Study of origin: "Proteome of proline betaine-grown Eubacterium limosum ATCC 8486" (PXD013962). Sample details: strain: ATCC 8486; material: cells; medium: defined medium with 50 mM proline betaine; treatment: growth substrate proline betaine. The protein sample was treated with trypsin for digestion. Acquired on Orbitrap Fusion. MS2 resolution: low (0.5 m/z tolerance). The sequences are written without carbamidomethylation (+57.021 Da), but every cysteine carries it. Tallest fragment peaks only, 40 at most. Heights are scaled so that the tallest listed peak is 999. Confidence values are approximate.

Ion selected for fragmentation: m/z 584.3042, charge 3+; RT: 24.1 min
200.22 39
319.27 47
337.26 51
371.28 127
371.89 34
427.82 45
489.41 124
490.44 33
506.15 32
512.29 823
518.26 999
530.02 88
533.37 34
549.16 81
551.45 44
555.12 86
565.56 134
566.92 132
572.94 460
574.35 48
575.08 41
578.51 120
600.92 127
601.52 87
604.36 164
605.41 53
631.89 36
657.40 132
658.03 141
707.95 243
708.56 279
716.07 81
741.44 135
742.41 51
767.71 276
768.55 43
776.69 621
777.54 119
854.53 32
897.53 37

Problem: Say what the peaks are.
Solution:
ion	m/z
b2	200.22
b3-H2O	319.27
b3	337.26
y7++ or y11-H2O+++	371.28
y8++	427.82
y5	489.41
y5 isotope	490.44
b10++	506.15
y15+++	518.26
y10++	530.02
b5-H2O	533.37
b5	551.45
y11++ or b11-H2O++	565.56
b11++	574.35
parent-H2O+++	578.51
y12++	600.92
y6	604.36
b12++	631.89
y13++	657.40
y14++	707.95
y7	741.44
y7 isotope	742.41
y15-H2O++	767.71
y15++	776.69
y8	854.53
b9	897.53

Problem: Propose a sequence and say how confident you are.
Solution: AQHTLAAGFLHDGGSIR
Confidence in the match: 0.99

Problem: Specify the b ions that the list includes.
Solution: b2, b3, b5, b9, b10, b11 and b12.

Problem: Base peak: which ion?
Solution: m/z 518.26: y15+++, the last 15 residues (HTLAAGFLHDGGSIR), charge 3+.

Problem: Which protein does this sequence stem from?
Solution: YeeE/YedE family protein (B2M23_03325, A0AAC9W1E3), residues 78 to 94 (shared; other genes: 1).